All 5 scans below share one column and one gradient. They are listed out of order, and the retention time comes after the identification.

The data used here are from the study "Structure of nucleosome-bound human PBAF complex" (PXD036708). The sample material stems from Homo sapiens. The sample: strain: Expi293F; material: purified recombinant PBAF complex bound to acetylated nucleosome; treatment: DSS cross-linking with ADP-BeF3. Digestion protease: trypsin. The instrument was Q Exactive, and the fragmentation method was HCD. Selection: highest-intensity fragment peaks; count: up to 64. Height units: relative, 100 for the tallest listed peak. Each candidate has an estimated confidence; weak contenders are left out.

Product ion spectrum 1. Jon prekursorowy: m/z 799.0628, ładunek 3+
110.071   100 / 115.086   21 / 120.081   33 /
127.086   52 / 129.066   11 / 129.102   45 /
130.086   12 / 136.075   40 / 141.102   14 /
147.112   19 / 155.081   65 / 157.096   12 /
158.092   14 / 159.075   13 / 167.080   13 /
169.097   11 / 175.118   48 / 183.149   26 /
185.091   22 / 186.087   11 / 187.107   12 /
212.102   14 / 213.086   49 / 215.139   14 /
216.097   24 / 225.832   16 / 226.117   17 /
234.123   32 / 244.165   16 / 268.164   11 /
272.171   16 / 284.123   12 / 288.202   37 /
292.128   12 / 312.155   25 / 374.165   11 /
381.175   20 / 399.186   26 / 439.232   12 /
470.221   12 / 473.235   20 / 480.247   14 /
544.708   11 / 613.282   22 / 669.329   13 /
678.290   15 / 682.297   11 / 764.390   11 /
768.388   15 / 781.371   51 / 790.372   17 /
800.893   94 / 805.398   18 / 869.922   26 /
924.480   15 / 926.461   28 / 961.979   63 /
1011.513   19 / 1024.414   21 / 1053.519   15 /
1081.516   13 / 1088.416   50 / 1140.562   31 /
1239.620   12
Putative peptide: ASSQVALENANAVSEGVVHEDLR
Est. probability: 99%
Runners-up: none
Peaks accounted for:
110.071   100 "imm H" / 115.086   21 "n/a" / 120.081   33 "n/a" /
127.086   52 "n/a" / 129.066   11 "n/a" / 129.102   45 "n/a" /
130.086   12 "n/a" / 136.075   40 "n/a" / 141.102   14 "n/a" /
147.112   19 "n/a" / 155.081   65 "n/a" / 157.096   12 "n/a" /
158.092   14 "y1-NH3" / 159.075   13 "b2" / 167.080   13 "n/a" /
169.097   11 "n/a" / 175.118   48 "y1" / 183.149   26 "n/a" /
185.091   22 "n/a" / 186.087   11 "n/a" / 187.107   12 "n/a" /
212.102   14 "n/a" / 213.086   49 "n/a" / 215.139   14 "n/a" /
216.097   24 "n/a" / 225.832   16 "n/a" / 226.117   17 "n/a" /
234.123   32 "n/a" / 244.165   16 "n/a" / 268.164   11 "n/a" /
272.171   16 "n/a" / 284.123   12 "n/a" / 288.202   37 "y2" /
292.128   12 "n/a" / 312.155   25 "n/a" / 374.165   11 "b4" /
381.175   20 "n/a" / 399.186   26 "n/a" / 439.232   12 "n/a" /
470.221   12 "n/a" / 473.235   20 "b5" / 480.247   14 "n/a" /
544.708   11 "n/a" / 613.282   22 "n/a" / 669.329   13 "y5" /
678.290   15 "n/a" / 682.297   11 "n/a" / 764.390   11 "n/a" /
768.388   15 "n/a" / 781.371   51 "n/a" / 790.372   17 "n/a" /
800.893   94 "n/a" / 805.398   18 "y15++" / 869.922   26 "y16++" /
924.480   15 "y8" / 926.461   28 "y17++" / 961.979   63 "y18++" /
1011.513   19 "y19++" / 1024.414   21 "n/a" / 1053.519   15 "y9" /
1081.516   13 "n/a" / 1088.416   50 "n/a" / 1140.562   31 "y10" /
1239.620   12 "y11"
RT: 57.4 min

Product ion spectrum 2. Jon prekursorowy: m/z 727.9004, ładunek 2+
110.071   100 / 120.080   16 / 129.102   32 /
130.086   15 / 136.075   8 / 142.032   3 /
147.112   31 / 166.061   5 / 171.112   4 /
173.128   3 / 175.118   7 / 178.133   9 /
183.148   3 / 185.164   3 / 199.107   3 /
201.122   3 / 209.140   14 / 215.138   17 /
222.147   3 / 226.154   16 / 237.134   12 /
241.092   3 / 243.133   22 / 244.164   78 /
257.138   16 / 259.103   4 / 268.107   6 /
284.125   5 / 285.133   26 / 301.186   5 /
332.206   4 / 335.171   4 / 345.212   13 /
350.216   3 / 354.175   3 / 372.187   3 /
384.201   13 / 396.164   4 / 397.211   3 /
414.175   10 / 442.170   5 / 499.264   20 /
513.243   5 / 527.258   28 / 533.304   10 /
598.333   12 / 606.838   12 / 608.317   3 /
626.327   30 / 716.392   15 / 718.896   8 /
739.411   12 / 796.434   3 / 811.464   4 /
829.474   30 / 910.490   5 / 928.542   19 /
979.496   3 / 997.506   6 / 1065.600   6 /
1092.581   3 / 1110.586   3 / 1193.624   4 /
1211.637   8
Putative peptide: IEFHVIGNSLTPK
Est. probability: 99%
Runners-up: none
Peaks accounted for:
110.071   100 "imm H" / 120.080   16 "imm F" / 129.102   32 "y1-H2O" /
130.086   15 "y1-NH3" / 136.075   8 "n/a" / 142.032   3 "n/a" /
147.112   31 "y1" / 166.061   5 "n/a" / 171.112   4 "internal-IG" /
173.128   3 "internal-SL-CO" / 175.118   7 "n/a" / 178.133   9 "n/a" /
183.148   3 "n/a" / 185.164   3 "n/a" / 199.107   3 "internal-TP" /
201.122   3 "internal-SL" / 209.140   14 "internal-HV-CO" / 215.138   17 "a2" /
222.147   3 "n/a" / 226.154   16 "y2-H2O" / 237.134   12 "internal-HV" /
241.092   3 "internal-GNS-H2O" / 243.133   22 "b2" / 244.164   78 "y2" /
257.138   16 "internal-FH-CO" / 259.103   4 "internal-GNS" / 268.107   6 "n/a" /
284.125   5 "n/a" / 285.133   26 "internal-FH" / 301.186   5 "n/a" /
332.206   4 "n/a" / 335.171   4 "n/a" / 345.212   13 "y3" /
350.216   3 "internal-HVI" / 354.175   3 "n/a" / 372.187   3 "b3-H2O" /
384.201   13 "internal-FHV" / 396.164   4 "internal-EFH-H2O" / 397.211   3 "n/a" /
414.175   10 "internal-EFH" / 442.170   5 "n/a" / 499.264   20 "a4" /
513.243   5 "internal-EFHV" / 527.258   28 "b4" / 533.304   10 "y10++" /
598.333   12 "a5" / 606.838   12 "y11++" / 608.317   3 "b5-H2O" /
626.327   30 "b5" / 716.392   15 "y7" / 718.896   8 "prec-H2O++" /
739.411   12 "b6" / 796.434   3 "b7" / 811.464   4 "y8-H2O" /
829.474   30 "y8" / 910.490   5 "n/a" / 928.542   19 "y9" /
979.496   3 "b9-H2O" / 997.506   6 "b9" / 1065.600   6 "y10" /
1092.581   3 "b10-H2O" / 1110.586   3 "b10" / 1193.624   4 "b11-H2O" /
1211.637   8 "b11"
RT: 68.7 min

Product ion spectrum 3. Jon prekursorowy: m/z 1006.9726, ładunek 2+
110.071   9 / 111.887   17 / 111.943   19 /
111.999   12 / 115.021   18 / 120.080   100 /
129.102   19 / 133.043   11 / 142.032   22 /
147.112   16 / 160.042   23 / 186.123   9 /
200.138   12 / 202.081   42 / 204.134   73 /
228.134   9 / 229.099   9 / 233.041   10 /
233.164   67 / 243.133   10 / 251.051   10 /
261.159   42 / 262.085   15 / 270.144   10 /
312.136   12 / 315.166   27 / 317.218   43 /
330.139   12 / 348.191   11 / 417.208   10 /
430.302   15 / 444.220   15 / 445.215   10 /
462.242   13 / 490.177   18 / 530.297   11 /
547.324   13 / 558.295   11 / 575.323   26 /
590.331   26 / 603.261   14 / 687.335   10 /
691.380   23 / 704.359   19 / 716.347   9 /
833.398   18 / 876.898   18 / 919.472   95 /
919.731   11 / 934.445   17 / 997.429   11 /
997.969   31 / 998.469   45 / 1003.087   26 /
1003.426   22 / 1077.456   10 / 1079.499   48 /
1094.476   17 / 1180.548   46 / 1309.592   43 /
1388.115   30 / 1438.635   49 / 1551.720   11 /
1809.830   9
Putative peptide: FLSNLEETC[+57.0215]PMTC[+57.0215]ILGK
Est. probability: 99%
Runners-up: none
Peaks accounted for:
110.071   9 "n/a" / 111.887   17 "n/a" / 111.943   19 "n/a" /
111.999   12 "n/a" / 115.021   18 "n/a" / 120.080   100 "imm F" /
129.102   19 "y1-H2O" / 133.043   11 "imm C(cam)" / 142.032   22 "n/a" /
147.112   16 "y1" / 160.042   23 "n/a" / 186.123   9 "y2-H2O" /
200.138   12 "internal-NL-CO" / 202.081   42 "internal-SN" / 204.134   73 "y2" /
228.134   9 "internal-NL" / 229.099   9 "internal-PM" / 233.041   10 "n/a" /
233.164   67 "a2" / 243.133   10 "internal-LE" / 251.051   10 "n/a" /
261.159   42 "b2" / 262.085   15 "internal-TC[+57.0215]" / 270.144   10 "n/a" /
312.136   12 "n/a" / 315.166   27 "internal-LSN" / 317.218   43 "y3" /
330.139   12 "n/a" / 348.191   11 "b3" / 417.208   10 "n/a" /
430.302   15 "y4" / 444.220   15 "b4-H2O" / 445.215   10 "n/a" /
462.242   13 "n/a" / 490.177   18 "internal-TC[+57.0215]PM" / 530.297   11 "n/a" /
547.324   13 "a5" / 558.295   11 "b5-NH3" / 575.323   26 "b5" /
590.331   26 "y5" / 603.261   14 "internal-PMTC[+57.0215]I" / 687.335   10 "b6-NH3" /
691.380   23 "y6" / 704.359   19 "b6" / 716.347   9 "internal-PMTC[+57.0215]IL" /
833.398   18 "b7" / 876.898   18 "y15++" / 919.472   95 "y8" /
919.731   11 "n/a" / 934.445   17 "b8" / 997.429   11 "n/a" /
997.969   31 "prec-H2O++" / 998.469   45 "prec-NH3++" / 1003.087   26 "n/a" /
1003.426   22 "n/a" / 1077.456   10 "b9-NH3" / 1079.499   48 "y9" /
1094.476   17 "b9" / 1180.548   46 "y10" / 1309.592   43 "y11" /
1388.115   30 "n/a" / 1438.635   49 "y12" / 1551.720   11 "y13" /
1809.830   9 "b15"
RT: 102.8 min

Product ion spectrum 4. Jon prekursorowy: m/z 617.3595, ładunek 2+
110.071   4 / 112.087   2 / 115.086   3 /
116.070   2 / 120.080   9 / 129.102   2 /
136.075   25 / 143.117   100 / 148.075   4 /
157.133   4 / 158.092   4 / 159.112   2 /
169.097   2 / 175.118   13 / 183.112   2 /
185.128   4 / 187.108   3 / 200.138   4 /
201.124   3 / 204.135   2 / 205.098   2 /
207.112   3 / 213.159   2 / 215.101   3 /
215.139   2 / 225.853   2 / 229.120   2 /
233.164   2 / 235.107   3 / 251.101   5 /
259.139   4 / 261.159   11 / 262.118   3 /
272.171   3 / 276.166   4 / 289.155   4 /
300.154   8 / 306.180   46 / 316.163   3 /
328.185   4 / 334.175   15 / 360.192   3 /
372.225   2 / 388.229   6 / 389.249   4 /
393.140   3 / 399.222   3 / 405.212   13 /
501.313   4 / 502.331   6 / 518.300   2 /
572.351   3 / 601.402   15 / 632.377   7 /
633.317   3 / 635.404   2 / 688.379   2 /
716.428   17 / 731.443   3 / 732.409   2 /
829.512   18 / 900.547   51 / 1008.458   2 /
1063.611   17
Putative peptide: [+57.0215]-LYALDVLLTR
Est. probability: 85%
Runners-up: something else - 15%
Peaks accounted for:
110.071   4 "n/a" / 112.087   2 "imm R-NH3" / 115.086   3 "n/a" /
116.070   2 "n/a" / 120.080   9 "n/a" / 129.102   2 "n/a" /
136.075   25 "imm Y" / 143.117   100 "a1" / 148.075   4 "n/a" /
157.133   4 "internal-AL-CO" / 158.092   4 "y1-NH3" / 159.112   2 "n/a" /
169.097   2 "n/a" / 175.118   13 "y1" / 183.112   2 "n/a" /
185.128   4 "internal-AL" / 187.108   3 "internal-DV-CO" / 200.138   4 "n/a" /
201.124   3 "n/a" / 204.135   2 "n/a" / 205.098   2 "n/a" /
207.112   3 "internal-YA-CO" / 213.159   2 "internal-VL" / 215.101   3 "internal-DV" /
215.139   2 "internal-LT" / 225.853   2 "n/a" / 229.120   2 "n/a" /
233.164   2 "n/a" / 235.107   3 "internal-YA" / 251.101   5 "n/a" /
259.139   4 "y2-NH3" / 261.159   11 "n/a" / 262.118   3 "n/a" /
272.171   3 "n/a" / 276.166   4 "y2" / 289.155   4 "n/a" /
300.154   8 "internal-ALD" / 306.180   46 "a2" / 316.163   3 "b2-H2O" /
328.185   4 "internal-LDV" / 334.175   15 "b2" / 360.192   3 "n/a" /
372.225   2 "y3-NH3" / 388.229   6 "n/a" / 389.249   4 "y3" /
393.140   3 "n/a" / 399.222   3 "internal-ALDV" / 405.212   13 "b3" /
501.313   4 "n/a" / 502.331   6 "y4" / 518.300   2 "b4" /
572.351   3 "n/a" / 601.402   15 "y5" / 632.377   7 "n/a" /
633.317   3 "b5" / 635.404   2 "n/a" / 688.379   2 "n/a" /
716.428   17 "y6" / 731.443   3 "n/a" / 732.409   2 "n/a" /
829.512   18 "y7" / 900.547   51 "y8" / 1008.458   2 "n/a" /
1063.611   17 "y9"
RT: 101.6 min

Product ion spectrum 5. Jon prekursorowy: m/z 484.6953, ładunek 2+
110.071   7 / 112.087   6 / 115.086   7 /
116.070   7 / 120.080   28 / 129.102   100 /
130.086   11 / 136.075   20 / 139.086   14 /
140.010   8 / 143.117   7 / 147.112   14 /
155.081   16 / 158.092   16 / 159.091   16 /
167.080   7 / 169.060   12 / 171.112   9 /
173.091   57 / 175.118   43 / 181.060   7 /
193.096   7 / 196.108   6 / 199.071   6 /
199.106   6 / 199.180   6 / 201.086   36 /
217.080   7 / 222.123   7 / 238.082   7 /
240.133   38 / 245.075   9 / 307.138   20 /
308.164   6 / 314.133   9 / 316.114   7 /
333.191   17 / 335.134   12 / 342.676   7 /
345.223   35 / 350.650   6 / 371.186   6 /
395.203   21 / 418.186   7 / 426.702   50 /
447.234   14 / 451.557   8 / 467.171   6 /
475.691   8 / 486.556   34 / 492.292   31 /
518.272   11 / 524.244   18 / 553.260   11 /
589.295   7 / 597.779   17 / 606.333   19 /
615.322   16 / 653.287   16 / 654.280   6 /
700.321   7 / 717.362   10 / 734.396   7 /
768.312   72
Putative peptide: AEDEEGYR
Est. probability: 90%
Runners-up: none
Peaks accounted for:
110.071   7 "n/a" / 112.087   6 "imm R-NH3" / 115.086   7 "n/a" /
116.070   7 "n/a" / 120.080   28 "n/a" / 129.102   100 "n/a" /
130.086   11 "n/a" / 136.075   20 "imm Y" / 139.086   14 "n/a" /
140.010   8 "n/a" / 143.117   7 "n/a" / 147.112   14 "n/a" /
155.081   16 "n/a" / 158.092   16 "y1-NH3" / 159.091   16 "n/a" /
167.080   7 "n/a" / 169.060   12 "n/a" / 171.112   9 "n/a" /
173.091   57 "a2" / 175.118   43 "y1" / 181.060   7 "n/a" /
193.096   7 "n/a" / 196.108   6 "n/a" / 199.071   6 "n/a" /
199.106   6 "n/a" / 199.180   6 "n/a" / 201.086   36 "b2" /
217.080   7 "n/a" / 222.123   7 "n/a" / 238.082   7 "n/a" /
240.133   38 "n/a" / 245.075   9 "n/a" / 307.138   20 "n/a" /
308.164   6 "n/a" / 314.133   9 "n/a" / 316.114   7 "b3" /
333.191   17 "n/a" / 335.134   12 "n/a" / 342.676   7 "n/a" /
345.223   35 "n/a" / 350.650   6 "n/a" / 371.186   6 "n/a" /
395.203   21 "y3" / 418.186   7 "n/a" / 426.702   50 "n/a" /
447.234   14 "n/a" / 451.557   8 "n/a" / 467.171   6 "n/a" /
475.691   8 "prec-H2O++" / 486.556   34 "n/a" / 492.292   31 "n/a" /
518.272   11 "n/a" / 524.244   18 "y4" / 553.260   11 "n/a" /
589.295   7 "n/a" / 597.779   17 "n/a" / 606.333   19 "n/a" /
615.322   16 "n/a" / 653.287   16 "y5" / 654.280   6 "n/a" /
700.321   7 "n/a" / 717.362   10 "n/a" / 734.396   7 "n/a" /
768.312   72 "y6"
RT: 25.2 min